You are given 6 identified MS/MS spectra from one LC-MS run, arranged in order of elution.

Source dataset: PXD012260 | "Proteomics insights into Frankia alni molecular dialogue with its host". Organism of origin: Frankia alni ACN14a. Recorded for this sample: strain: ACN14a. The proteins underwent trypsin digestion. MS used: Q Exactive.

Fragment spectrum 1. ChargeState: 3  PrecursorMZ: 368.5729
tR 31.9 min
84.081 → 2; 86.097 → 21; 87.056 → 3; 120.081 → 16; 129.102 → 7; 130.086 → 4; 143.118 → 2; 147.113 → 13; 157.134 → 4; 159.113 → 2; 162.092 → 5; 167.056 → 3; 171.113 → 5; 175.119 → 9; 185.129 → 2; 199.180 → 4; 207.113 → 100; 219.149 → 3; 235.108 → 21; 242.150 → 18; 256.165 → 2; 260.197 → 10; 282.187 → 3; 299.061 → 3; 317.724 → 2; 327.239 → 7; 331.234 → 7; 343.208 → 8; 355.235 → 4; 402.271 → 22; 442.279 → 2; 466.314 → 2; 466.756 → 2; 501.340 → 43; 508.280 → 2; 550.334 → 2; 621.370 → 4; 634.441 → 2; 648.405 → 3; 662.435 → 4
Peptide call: PIRVPVVPAR
How sure: highly likely
PTMs: none; Explained intensity: 15%; Bond coverage: 5 of 9; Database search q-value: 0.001; Protein's organism: Frankia alni
Interpreted peaks: 86.097: Imm-L/I | 175.119: y1 | 282.187: b5++ | 343.208: y3 | 442.279: y4 | 466.314: b4 | 621.370: y6-NH3 | 634.441: a6 | 662.435: b6

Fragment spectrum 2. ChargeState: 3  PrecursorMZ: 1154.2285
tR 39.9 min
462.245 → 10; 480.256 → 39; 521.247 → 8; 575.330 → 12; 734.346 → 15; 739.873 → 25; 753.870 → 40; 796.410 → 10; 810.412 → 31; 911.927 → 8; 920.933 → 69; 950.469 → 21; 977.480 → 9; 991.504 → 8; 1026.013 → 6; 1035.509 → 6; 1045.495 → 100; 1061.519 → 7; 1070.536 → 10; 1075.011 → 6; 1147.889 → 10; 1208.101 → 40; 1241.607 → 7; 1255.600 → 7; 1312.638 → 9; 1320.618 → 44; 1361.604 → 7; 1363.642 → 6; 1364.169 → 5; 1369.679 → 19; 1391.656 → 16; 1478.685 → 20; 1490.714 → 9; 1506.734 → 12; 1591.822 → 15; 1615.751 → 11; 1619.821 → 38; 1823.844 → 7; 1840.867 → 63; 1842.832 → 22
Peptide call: YRGEVEPVDPVAGHIPGAHSAPTGDNLGADGTFR via the M+1 peak
How sure: highly likely
PTMs: none; Explained intensity: 88%; Bond coverage: 12 of 33; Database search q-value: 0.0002; Protein's organism: Frankia alni
Interpreted peaks: 462.245: y4-H2O | 480.256: y4 | 521.247: internal-PGAHSA | 575.330: internal-PVAGHI | 734.346: b6 | 753.870: b14++ | 810.412: b15++ | 911.927: y19-H2O++ | 920.933: y19++ | 950.469: y9 | 977.480: y20++ | 991.504: b19++ | 1026.013: b20-H2O++ | 1045.495: b9 | 1061.519: b21-H2O++ | 1070.536: b21++ | 1147.889: prec-H2O+++ | 1208.101: y25++ | 1241.607: b11 | 1255.600: b25++ | 1320.618: y13 | 1369.679: b13 | 1391.656: y14 | 1478.685: y15 | 1490.714: b30++ | 1506.734: b14 | 1591.822: a15 | 1615.751: y16 | 1619.821: b15 | 1823.844: y19-NH3 | 1840.867: y19

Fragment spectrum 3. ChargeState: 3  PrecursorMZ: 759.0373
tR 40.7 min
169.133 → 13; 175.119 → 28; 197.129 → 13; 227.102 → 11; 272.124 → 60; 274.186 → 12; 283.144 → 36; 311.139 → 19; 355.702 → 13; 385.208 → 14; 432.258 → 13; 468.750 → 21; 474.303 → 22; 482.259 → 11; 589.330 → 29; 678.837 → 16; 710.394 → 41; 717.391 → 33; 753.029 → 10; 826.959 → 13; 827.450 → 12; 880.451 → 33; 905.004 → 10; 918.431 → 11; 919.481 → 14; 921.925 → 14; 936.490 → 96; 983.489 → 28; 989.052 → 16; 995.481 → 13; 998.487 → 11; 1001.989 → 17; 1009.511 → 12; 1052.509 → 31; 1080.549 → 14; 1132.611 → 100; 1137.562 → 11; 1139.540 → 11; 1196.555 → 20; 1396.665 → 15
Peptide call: RDPISFSDAMRPPGAEDVSAR via the M+1 peak
How sure: highly likely
PTMs: none; Explained intensity: 14%; Bond coverage: 5 of 20; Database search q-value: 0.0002; Protein's organism: Frankia alni
Interpreted peaks: 175.119: y1 | 432.258: y4 | 678.837: y13++ | 753.029: prec-NH3+++ | 918.431: b8 | 921.925: b17++ | 998.487: y10 | 1001.989: y19++ | 1137.562: y11-NH3

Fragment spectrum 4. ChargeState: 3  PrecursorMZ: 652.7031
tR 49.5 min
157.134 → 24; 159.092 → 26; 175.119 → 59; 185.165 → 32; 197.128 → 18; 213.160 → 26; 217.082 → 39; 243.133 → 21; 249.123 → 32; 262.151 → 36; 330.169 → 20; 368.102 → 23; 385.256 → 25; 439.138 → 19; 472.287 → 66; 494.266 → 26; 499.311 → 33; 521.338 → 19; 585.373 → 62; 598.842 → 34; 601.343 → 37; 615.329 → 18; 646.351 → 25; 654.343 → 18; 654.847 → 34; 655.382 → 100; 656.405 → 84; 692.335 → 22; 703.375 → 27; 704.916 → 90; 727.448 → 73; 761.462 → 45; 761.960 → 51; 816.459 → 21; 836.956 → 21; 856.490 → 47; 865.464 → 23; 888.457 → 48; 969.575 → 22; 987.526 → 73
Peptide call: TPTSHPAPVVLEAAISPLR
How sure: almost certain
PTMs: none; Explained intensity: 48%; Bond coverage: 10 of 18; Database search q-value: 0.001; Protein's organism: Frankia alni
Interpreted peaks: 175.119: y1 | 185.165: internal-VL-CO | 197.128: internal-PV | 213.160: internal-VL | 243.133: internal-LE | 385.256: y3 | 472.287: y4 | 494.266: b10++ | 585.373: y5 | 615.329: b12++ | 656.405: y6 | 692.335: b7 | 727.448: y7 | 856.490: y8 | 888.457: b9 | 969.575: y9 | 987.526: b10

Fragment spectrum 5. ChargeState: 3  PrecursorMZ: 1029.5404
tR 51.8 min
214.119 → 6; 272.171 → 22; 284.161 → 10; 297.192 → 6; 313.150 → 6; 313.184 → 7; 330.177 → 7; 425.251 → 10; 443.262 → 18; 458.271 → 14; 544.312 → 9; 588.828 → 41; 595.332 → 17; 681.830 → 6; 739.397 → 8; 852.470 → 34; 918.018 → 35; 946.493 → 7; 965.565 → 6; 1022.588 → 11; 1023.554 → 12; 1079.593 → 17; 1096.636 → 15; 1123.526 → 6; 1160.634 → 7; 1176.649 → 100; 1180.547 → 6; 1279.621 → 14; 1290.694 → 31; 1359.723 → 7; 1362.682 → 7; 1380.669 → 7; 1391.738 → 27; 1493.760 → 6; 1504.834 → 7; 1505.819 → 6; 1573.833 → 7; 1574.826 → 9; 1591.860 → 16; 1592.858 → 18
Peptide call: SNKLTTDDFTGVTISLTNPGGIGTVHSVPR via the M+2 peak
How sure: almost certain
PTMs: none; Explained intensity: 82%; Bond coverage: 19 of 29; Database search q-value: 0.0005; Protein's organism: Frankia alni
Interpreted peaks: 272.171: y2 | 284.161: internal-SVP | 313.150: b3-NH3 | 330.177: b3 | 425.251: b4-H2O | 443.262: b4 | 458.271: y4 | 544.312: b5 | 588.828: y12++ | 595.332: y5 | 681.830: b13-H2O++ | 852.470: y8 | 965.565: y9 | 1022.588: y10 | 1023.554: y21-NH3++ | 1079.593: y11 | 1123.526: b10 | 1176.649: y12 | 1180.547: b11 | 1279.621: b12 | 1290.694: y13 | 1380.669: b13 | 1391.738: y14 | 1493.760: b14 | 1504.834: y15 | 1573.833: y16-H2O | 1574.826: y16-NH3 | 1591.860: y16 | 1592.858: y16 isotope

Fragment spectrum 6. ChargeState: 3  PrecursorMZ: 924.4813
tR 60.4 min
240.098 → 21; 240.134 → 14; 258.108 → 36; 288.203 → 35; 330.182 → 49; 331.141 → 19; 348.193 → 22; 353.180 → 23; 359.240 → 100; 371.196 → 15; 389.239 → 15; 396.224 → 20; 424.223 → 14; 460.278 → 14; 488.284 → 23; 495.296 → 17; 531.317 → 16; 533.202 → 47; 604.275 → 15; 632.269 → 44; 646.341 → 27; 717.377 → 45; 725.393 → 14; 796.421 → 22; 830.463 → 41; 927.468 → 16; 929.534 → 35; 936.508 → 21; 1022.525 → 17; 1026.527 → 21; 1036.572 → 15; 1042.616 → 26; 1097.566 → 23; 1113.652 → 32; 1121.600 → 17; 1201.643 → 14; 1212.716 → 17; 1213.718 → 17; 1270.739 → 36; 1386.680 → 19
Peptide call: SDVC[Carbamidomethyl]AVPAAGVVTEAMVALVLADAALEK via the M+1 peak
How sure: highly likely
PTMs: carbamidomethylation on C4; Explained intensity: 49%; Bond coverage: 12 of 27; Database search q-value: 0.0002; Protein's organism: Frankia alni
Interpreted peaks: 240.134: internal-PAA | 258.108: internal-ADA | 331.141: internal-VC[Carbamidomethyl]A | 371.196: internal-LADA | 389.239: y3 | 396.224: internal-PAAGV | 460.278: y4 | 495.296: internal-PAAGVV | 531.317: y5 | 533.202: b5 | 604.275: a6 | 632.269: b6 | 646.341: y6 | 717.377: y7 | 830.463: y8 | 929.534: y9 | 1042.616: y10 | 1113.652: y11 | 1212.716: y12 | 1213.718: y12 isotope